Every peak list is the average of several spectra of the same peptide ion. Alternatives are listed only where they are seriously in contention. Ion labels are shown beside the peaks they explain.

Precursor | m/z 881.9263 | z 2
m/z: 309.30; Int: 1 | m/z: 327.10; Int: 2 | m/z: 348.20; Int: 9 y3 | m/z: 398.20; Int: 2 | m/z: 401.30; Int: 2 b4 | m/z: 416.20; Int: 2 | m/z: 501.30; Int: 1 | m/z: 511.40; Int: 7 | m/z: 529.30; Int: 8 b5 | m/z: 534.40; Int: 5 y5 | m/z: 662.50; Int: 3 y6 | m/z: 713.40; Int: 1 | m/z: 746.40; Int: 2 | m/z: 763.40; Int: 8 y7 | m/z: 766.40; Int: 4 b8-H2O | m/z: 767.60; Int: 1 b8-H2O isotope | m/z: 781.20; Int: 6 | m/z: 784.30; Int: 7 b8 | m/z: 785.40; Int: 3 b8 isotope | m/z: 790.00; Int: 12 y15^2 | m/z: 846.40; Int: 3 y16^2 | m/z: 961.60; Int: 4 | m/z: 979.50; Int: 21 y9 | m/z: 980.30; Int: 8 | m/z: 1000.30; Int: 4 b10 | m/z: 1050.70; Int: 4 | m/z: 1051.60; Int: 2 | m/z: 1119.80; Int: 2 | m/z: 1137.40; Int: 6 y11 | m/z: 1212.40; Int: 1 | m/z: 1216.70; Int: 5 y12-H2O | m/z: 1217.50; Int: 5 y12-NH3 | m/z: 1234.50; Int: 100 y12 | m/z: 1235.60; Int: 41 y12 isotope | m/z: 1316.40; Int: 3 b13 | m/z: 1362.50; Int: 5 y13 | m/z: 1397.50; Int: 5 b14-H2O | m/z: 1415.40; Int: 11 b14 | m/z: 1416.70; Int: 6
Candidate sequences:
- ALSEQPSASETQSVSNK [0.99]
Chemical formula: C71H119N21O31
Matched intensity: 84%
Bond coverage: 11 of 16
From protein: Phospholipid:diacylglycerol acyltransferase (plh1, O94680)
Position in protein: 31-47
Residues the ladder does not order: S3-E4, S7-A8, S9-E10, S15-K17

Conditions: The origin of the sample is Schizosaccharomyces pombe. Precursors were fragmented using CID. Expect fragment mass errors of up to 0.5 m/z.